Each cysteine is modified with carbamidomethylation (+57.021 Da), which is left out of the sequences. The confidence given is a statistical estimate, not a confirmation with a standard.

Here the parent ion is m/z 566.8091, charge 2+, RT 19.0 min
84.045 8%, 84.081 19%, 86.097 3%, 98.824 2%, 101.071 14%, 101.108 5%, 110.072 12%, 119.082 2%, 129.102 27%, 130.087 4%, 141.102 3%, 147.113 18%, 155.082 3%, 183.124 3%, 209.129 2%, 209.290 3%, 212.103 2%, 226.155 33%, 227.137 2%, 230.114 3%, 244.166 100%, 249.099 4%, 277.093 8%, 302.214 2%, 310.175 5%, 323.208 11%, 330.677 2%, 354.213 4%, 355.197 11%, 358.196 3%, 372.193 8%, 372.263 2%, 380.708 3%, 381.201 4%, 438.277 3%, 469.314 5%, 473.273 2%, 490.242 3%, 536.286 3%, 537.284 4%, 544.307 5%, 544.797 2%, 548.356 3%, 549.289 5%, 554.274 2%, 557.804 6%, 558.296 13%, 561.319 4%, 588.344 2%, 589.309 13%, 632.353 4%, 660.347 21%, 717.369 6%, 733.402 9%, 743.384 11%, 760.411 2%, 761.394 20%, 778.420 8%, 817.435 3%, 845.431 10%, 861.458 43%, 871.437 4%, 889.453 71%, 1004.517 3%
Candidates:
1) [Delta:H(2)C(2)]-RGYSVATQPK: 0.75
2) anything else: 0.25
Interpreted peaks: Q-NH3 immonium 84.05; K-NH3 immonium 84.08; Q immonium 101.07; K immonium 101.11; y1-H2O 129.10; y1-NH3 130.09; y1 147.11; b1 183.12; int. TQ-H2O 212.10; y2-H2O 226.16; y2-NH3 227.14; int. TQ 230.11; y2 244.17; b6 2+ 330.68; y3-H2O 354.21; y3-NH3 355.20; b7-H2O 2+ 372.19; b7 2+ 381.20; y4 473.27; b4 490.24; y5 544.31; p-H2O 2+ 557.80; p-NH3 2+ 558.30; b5 589.31; a6 632.35; b6 660.35; a7 733.40; b7-H2O 743.38; b7 761.39; a8 861.46; b8-H2O 871.44; b8 889.45

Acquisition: The sample was sourced from Ursus arctos arctos. Proteins were digested with trypsin. The instrument was Q Exactive HF, and the fragmentation method was HCD.